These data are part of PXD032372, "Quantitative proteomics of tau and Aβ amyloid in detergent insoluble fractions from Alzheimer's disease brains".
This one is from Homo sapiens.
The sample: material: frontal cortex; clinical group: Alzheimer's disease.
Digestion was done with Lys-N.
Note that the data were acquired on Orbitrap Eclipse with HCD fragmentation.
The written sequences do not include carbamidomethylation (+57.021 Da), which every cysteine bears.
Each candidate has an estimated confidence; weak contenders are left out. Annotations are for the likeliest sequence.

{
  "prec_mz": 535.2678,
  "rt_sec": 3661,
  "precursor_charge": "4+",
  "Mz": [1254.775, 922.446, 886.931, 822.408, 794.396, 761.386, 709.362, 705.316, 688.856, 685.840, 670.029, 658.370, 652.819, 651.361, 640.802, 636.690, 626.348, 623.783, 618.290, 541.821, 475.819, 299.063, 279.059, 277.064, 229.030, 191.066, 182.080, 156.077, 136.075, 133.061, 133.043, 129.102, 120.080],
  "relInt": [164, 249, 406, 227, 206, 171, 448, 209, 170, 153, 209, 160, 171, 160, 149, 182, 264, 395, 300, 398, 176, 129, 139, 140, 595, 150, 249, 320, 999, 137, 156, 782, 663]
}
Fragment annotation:
m/z 182.080: y1 +Y
m/z 652.819: b10²⁺
m/z 709.362: b11²⁺ +I
m/z 822.408: b13²⁺ +PE
m/z 886.931: b14²⁺ +E
m/z 922.446: b15²⁺ +A
m/z 136.075: immonium Y
Leading candidate: KRDYQDVRNEIPEEALY
Est. probability: 90%
Mass error: -0.9 ppm
Intensity explained: 29%
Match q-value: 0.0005
Species: Homo sapiens
Precursor neutral mass: 2137.042 Da
Order not fixed by the main ion series: K1-E10, P12-E13